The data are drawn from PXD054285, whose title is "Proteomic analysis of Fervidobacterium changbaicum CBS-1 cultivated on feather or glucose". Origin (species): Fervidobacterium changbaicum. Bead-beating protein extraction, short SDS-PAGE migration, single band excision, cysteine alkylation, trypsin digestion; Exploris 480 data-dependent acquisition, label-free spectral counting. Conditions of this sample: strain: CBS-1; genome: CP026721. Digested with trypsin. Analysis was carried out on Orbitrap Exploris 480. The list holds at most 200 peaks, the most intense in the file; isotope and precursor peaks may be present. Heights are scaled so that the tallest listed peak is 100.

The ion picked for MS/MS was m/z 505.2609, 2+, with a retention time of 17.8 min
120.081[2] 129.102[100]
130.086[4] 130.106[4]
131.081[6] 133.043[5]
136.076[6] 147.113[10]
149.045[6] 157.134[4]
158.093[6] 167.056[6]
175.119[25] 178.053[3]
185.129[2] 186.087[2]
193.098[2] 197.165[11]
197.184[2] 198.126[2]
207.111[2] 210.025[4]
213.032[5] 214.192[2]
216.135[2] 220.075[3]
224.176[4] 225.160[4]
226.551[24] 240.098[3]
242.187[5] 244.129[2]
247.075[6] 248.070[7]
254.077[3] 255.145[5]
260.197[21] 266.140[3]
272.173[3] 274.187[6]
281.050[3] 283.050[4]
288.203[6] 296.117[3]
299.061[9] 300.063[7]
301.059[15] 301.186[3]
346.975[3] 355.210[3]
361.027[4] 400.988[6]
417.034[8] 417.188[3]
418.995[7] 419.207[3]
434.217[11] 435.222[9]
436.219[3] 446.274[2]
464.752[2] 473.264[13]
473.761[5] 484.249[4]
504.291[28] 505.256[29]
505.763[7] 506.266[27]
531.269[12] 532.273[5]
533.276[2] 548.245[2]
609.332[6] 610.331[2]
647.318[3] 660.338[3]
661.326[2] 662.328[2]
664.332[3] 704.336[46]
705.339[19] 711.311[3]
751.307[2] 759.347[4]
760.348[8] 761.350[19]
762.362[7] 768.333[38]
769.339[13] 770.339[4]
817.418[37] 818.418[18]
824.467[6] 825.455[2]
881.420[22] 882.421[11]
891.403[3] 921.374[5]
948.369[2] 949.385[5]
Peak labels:
ion	m/z
imm(Y)	136.076
y1-NH3	158.093
y1	175.119
a2	214.192
b2-H2O	224.176
b2-NH3	225.160
b2	242.187
y2-NH3	255.145
y2	272.173
y3-CH4SO	355.210
y3	419.207
parent-CH4SO++	473.264
parent-CH4SO++ isotope	473.761
y4-CH4SO	484.249
y4	548.245
y5-CH4SO	647.318
y6-CH4SO	704.336
y6-CH4SO isotope	705.339
y5	711.311
y6-NH3	751.307
y6	768.333
y6 isotope	769.339
y6 2nd isotope	770.339
y7-CH4SO	817.418
y7-CH4SO isotope	818.418
y7	881.420
y7 isotope	882.421
First choice: KLGYEM[Oxidation]PR
Confidence: firm
Modified residues: oxidation on M6
Elemental formula: C44H72N12O13S
Precursor mass error: +1.0 ppm
Explained intensity: 35%
Protein match: Phosphate butyryltransferase (CBS1_07980, A0ABX5QTS6)
Neutral mass: 1008.507 Da
Order not fixed by the main ion series: none